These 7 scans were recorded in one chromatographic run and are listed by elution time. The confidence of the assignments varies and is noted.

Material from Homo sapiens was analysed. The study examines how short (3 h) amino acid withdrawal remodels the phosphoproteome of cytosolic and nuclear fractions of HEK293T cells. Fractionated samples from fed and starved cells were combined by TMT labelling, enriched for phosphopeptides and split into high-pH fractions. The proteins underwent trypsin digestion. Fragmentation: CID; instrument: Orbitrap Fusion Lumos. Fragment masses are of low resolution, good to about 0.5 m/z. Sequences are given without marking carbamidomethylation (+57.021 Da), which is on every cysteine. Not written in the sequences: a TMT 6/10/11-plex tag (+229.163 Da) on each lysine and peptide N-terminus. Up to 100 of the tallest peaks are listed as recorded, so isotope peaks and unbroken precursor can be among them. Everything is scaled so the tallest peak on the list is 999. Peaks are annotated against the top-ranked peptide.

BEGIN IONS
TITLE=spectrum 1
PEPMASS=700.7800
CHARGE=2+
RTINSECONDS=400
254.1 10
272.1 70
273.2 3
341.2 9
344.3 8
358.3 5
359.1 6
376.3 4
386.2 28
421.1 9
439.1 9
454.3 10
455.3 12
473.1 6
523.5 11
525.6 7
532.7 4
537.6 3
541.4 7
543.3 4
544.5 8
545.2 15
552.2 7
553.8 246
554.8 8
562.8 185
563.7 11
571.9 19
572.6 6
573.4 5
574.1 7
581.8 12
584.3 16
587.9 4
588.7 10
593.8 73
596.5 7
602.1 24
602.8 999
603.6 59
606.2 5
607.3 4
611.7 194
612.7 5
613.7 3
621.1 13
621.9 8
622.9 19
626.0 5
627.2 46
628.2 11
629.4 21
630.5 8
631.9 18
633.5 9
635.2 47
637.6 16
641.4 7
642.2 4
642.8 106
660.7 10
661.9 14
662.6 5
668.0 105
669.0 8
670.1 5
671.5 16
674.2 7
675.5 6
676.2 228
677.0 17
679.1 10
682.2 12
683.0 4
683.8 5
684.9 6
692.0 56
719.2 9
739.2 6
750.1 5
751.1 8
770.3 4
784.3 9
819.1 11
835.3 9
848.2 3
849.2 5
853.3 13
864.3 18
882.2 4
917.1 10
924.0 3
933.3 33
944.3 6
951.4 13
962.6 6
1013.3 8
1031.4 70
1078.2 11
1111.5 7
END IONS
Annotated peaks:
- y2 +PR, 272.1
- b1 +R, 386.2
- b6-98, 1031.4
- parent-18^2+, 692.0
Proposed peptides:
- RS[Phospho]ES[Phospho]LS[Phospho]PR (90%)
Elemental formula: C45[13C]4H89N15[15N]O25P3 | Matched intensity: 7% | Organism: Homo sapiens | Precursor neutral mass: 1399.545 Da

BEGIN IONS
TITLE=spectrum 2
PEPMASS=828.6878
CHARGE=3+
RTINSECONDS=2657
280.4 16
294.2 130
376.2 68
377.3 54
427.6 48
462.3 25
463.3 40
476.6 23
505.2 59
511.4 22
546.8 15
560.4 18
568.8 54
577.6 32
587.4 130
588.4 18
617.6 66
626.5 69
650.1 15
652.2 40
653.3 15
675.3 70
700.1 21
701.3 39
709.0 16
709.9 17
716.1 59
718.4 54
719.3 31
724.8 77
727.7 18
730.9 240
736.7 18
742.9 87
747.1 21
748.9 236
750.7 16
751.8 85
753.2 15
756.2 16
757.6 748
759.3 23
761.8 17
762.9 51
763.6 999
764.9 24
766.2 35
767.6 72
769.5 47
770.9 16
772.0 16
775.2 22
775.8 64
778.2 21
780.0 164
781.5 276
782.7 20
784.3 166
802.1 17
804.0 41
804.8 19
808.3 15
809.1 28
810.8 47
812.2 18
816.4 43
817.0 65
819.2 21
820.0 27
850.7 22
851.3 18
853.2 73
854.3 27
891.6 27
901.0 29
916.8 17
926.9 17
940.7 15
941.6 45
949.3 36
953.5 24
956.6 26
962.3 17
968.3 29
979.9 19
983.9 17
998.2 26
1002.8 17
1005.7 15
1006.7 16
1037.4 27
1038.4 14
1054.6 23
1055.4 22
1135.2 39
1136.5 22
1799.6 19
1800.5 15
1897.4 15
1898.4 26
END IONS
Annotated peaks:
- y1 +K, 376.2
- y2 +E, 505.2
- y3 +F, 652.2
- y4 +N, 766.2
- y5 +S, 853.2
- y6 +D, 968.3
- y7 +S[Phospho], 1135.2
- y13^2+, 949.3
- b1 +K, 587.4
- b1^2+, 294.2
- b7^2+, 675.3
- b9^2+ +S[Phospho]D, 816.4
- y7-98, 1037.4
- y10-18^2+, 757.6
- y13-98, 1799.6
- b5-98^2+, 511.4
- b7-98^2+, 626.5
- b9-98^2+, 767.6
- b10-98^2+, 810.8
- b12-98^2+, 941.6
- b1 isotope, 588.4
- y3 isotope, 653.3
- y5 isotope, 854.3
- y7-98 isotope, 1038.4
Proposed peptides:
- KPS[Phospho]TS[Phospho]DDS[Phospho]DSNFEK (80%)
- KPS[Phospho]T[Phospho]SDDS[Phospho]DSNFEK (10%)
- KPST[Phospho]S[Phospho]DDS[Phospho]DSNFEK (5%)
Positional isomers that this scan does not fully resolve.
Organism: Homo sapiens | Precursor neutral mass: 2483.042 Da

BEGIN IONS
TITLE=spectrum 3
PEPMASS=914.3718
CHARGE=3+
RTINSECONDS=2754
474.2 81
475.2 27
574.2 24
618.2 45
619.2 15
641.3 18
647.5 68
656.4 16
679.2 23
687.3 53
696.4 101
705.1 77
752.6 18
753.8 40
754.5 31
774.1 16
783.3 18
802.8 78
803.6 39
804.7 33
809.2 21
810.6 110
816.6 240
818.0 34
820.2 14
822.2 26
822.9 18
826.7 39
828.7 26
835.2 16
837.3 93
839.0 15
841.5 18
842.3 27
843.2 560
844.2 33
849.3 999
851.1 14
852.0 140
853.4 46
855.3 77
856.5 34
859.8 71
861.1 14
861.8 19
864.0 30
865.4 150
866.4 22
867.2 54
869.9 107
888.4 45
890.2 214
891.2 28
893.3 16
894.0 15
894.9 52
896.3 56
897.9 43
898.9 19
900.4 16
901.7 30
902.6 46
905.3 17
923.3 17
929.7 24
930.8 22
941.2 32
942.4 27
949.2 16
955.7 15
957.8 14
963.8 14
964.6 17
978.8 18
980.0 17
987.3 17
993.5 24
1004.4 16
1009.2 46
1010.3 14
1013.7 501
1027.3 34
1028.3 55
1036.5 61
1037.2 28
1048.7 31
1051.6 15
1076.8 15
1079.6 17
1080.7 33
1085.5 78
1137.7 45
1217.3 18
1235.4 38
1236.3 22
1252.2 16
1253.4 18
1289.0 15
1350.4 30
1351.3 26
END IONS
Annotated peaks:
- y4, 474.2
- y12^2+, 696.4
- y15^2+ +PVD, 852.0
- b9, 1350.4
- y18-98^2+, 1013.7
- b12-98^2+, 818.0
- b17-98^2+, 1085.5
- y4 isotope, 475.2
- b9 isotope, 1351.3
Proposed peptides:
- SWDS[Phospho]SS[Phospho]PVDRPEPEAAS[Phospho]PTTR (60%)
- SWDSS[Phospho]S[Phospho]PVDRPEPEAAS[Phospho]PTTR (20%)
- SWDS[Phospho]S[Phospho]SPVDRPEPEAAS[Phospho]PTTR (10%)
- S[Phospho]WDSSS[Phospho]PVDRPEPEAAS[Phospho]PTTR (5%)
Positional isomers that this scan does not fully resolve.
Organism: Homo sapiens | Precursor neutral mass: 2740.094 Da

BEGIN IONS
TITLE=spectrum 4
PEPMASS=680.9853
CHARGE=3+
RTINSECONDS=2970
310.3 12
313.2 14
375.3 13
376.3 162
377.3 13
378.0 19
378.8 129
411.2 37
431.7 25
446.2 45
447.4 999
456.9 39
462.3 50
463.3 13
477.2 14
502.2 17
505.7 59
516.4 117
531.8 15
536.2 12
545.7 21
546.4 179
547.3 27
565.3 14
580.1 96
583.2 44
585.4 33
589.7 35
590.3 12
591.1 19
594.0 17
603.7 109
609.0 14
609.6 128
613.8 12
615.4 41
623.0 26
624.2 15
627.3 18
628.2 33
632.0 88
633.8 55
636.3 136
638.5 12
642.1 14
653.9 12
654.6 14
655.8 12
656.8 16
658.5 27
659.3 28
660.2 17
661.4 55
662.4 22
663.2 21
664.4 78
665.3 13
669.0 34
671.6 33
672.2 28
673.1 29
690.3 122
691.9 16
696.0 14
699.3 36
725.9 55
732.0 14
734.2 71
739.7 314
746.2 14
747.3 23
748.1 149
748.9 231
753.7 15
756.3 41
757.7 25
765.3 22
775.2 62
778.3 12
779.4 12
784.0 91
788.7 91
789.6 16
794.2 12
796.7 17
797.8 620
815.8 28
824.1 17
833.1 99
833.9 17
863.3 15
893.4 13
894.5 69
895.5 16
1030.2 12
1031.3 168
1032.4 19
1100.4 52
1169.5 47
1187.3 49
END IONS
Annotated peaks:
- y1 +K, 376.3
- y2 +A, 447.4
- y3 +V, 546.4
- y5^2+ +PL, 378.8
- y6^2+ +S[Phospho], 462.3
- y7^2+ +S, 505.7
- b1 +T[Phospho], 411.2
- b7, 1031.3
- b7^2+, 516.4
- b11^2+, 748.1
- b12^2+ +V, 797.8
- b13^2+ +A, 833.1
- y7-98^2+, 456.9
- b5-98, 765.3
- b8-18, 1100.4
- b11-98^2+, 699.3
- b12-18^2+, 788.7
- y1 isotope, 377.3
- y3 isotope, 547.3
- b7 isotope, 1032.4
Proposed peptides:
- T[Phospho]PTSS[Phospho]PASS[Phospho]PLVAK (75%)
- T[Phospho]PTSS[Phospho]PAS[Phospho]SPLVAK (5%)
- T[Phospho]PTS[Phospho]SPASS[Phospho]PLVAK (5%)
- T[Phospho]PT[Phospho]SSPASS[Phospho]PLVAK (5%)
Positional isomers that this scan does not fully resolve.
Organism: Homo sapiens | Precursor neutral mass: 2039.934 Da

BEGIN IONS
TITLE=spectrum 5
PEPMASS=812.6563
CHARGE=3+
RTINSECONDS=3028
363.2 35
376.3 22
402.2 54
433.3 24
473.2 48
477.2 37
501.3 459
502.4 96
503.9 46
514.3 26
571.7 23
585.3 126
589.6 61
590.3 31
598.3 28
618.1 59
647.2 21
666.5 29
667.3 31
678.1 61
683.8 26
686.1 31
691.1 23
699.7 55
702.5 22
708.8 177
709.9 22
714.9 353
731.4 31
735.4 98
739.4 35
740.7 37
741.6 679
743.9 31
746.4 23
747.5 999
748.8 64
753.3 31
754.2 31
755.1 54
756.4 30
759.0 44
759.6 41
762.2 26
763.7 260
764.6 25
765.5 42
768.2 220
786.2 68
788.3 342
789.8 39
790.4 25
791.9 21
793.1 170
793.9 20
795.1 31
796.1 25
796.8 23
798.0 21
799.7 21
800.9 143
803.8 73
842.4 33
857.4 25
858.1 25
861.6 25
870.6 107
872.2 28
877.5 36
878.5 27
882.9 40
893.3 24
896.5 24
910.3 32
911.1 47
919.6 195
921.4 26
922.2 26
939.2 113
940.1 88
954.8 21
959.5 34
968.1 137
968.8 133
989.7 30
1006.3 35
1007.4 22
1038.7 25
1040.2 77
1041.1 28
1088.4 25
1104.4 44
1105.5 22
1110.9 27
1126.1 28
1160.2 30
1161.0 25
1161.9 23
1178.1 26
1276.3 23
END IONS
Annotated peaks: none made
Proposed peptides: unidentified
Precursor neutral mass: 2434.947 Da

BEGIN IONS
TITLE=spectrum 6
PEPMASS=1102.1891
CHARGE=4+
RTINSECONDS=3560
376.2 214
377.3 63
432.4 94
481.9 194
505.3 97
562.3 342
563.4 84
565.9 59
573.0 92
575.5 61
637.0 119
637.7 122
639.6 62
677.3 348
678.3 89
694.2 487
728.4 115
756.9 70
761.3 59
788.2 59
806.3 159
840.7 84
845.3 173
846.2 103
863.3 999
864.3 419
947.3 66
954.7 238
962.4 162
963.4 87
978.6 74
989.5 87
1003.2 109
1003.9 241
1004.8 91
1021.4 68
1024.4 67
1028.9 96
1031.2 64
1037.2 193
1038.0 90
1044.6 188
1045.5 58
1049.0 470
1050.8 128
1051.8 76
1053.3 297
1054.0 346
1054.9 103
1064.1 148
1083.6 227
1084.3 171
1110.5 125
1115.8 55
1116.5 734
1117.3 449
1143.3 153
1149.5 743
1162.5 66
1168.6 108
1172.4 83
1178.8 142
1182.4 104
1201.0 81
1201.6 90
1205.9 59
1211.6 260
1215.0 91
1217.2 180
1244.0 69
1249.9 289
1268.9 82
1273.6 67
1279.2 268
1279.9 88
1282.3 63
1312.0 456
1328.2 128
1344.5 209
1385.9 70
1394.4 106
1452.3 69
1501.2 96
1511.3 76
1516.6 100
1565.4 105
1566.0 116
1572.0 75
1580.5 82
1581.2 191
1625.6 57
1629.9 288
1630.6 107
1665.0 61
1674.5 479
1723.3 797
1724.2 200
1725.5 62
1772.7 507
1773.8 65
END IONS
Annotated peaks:
- y1 +K, 376.2
- y2 +E, 505.3
- y3 +G, 562.3
- y4 +D, 677.3
- y5 +E, 806.3
- y6 +G, 863.3
- y6^2+, 432.4
- y7 +V, 962.4
- y7^2+, 481.9
- y10^2+ +EGE, 639.6
- y12^2+ +DE, 761.3
- y19^2+, 1201.0
- b6^2+, 573.0
- b7 +E, 1273.6
- b8^2+ +I, 694.2
- b18^2+, 1328.2
- b22^2+, 1565.4
- b23^2+ +E, 1629.9
- y5-18, 788.2
- y6-18, 845.3
- b9-98^2+, 728.4
- b10-98^2+, 756.9
- b13-98^2+, 954.7
- b18-98^2+, 1279.2
- b23-98^2+, 1580.5
- y1 isotope, 377.3
- y3 isotope, 563.4
- y4 isotope, 678.3
- y6-18 isotope, 846.2
- y6 isotope, 864.3
- y7 isotope, 963.4
Proposed peptides:
- KLEEGEEIS[Phospho]GS[Phospho]DIS[Phospho]GS[Phospho]EEDDDEEGEVGEDGEK (95%)
Elemental formula: C158[13C]12H272N37[15N]3O87P4 | Matched intensity: 33% | Organism: Homo sapiens | Precursor neutral mass: 4404.727 Da

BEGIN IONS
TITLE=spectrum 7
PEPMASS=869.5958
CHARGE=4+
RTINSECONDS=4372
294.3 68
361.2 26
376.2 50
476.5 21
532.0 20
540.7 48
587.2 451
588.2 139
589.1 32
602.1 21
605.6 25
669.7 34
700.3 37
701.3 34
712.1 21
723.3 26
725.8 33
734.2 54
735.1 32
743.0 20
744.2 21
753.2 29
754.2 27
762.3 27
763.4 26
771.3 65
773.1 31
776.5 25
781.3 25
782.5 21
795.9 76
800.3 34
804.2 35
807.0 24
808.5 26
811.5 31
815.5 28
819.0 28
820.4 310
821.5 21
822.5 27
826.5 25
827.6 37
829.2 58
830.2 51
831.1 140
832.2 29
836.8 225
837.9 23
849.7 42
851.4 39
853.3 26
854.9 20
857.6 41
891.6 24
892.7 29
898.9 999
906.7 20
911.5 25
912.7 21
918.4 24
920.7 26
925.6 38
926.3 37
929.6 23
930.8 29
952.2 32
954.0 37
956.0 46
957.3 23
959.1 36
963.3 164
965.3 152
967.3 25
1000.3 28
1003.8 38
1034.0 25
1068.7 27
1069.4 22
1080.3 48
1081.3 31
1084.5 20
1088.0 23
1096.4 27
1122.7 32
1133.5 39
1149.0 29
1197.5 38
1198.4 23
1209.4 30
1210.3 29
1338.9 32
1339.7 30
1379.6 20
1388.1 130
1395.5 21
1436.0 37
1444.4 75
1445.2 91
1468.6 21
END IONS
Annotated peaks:
- y3 +ADR, 361.2
- y5 +PE, 587.2
- y6 +I, 700.3
- b4, 723.3
- b10, 1468.6
- b14^2+, 965.3
- b21^2+, 1388.1
- b5-18, 820.4
- y5 isotope, 588.2
- b5-18 isotope, 821.5
Proposed peptides:
- YDTNN[Deamidated]NEEEEGEQFDFDS[Phospho]GDEIPEADR picked at isotope +1 (25%)
- YDTNNNEEEEGEQFDFDS[Phospho]GDEIPEADR picked at isotope +2 (25%)
- YDTNNN[Deamidated]EEEEGEQFDFDS[Phospho]GDEIPEADR picked at isotope +1 (20%)
- YDTNNNEEEEGEQ[Deamidated]FDFDS[Phospho]GDEIPEADR picked at isotope +1 (10%)
- other (20%)
The 1 Da shift has two readings: isotope or deamidation.
Organism: Homo sapiens | Precursor neutral mass: 3474.354 Da (M+1 peak)